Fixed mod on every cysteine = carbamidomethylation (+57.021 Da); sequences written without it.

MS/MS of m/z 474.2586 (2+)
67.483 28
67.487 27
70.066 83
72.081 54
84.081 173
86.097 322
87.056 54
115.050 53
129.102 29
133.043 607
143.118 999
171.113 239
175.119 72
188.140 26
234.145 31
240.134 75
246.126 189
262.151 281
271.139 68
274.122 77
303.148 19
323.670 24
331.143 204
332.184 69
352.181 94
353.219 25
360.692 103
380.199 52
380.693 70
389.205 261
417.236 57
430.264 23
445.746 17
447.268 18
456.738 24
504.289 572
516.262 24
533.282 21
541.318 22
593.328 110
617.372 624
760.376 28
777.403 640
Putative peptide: GLCLK(+114.04)SR - 70%; else GLCIK(+114.04)SR - 30%
The I/L forms fit the peaks equally well.
Peak labels for the leading candidate: y1 +R at 175.12, y2 +S at 262.15, y3 +K(+114.04) at 504.29, y4 +L at 617.37, y5 +C at 777.40, y5++ at 389.21, y6++ +L at 445.75, b2 +GL at 171.11, b3 +C at 331.14, y5-NH3 at 760.38, y5-H2O++ at 380.20, y5-NH3++ at 380.69, a2 at 143.12, a3 at 303.15, int LC-CO at 246.13, int LC at 274.12, int CLK(+114.04) at 516.26, immonium L/I at 86.10, immonium C(cam) at 133.04

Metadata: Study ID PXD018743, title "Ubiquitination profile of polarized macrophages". organism=Mus musculus. The sample: material: macrophages; treatment: interleukin-4; extract: K-ε-GG ubiquitin remnant peptide enrichment. Proteins were subjected to digestion with trypsin. Which instrument and fragmentation? Q Exactive and HCD.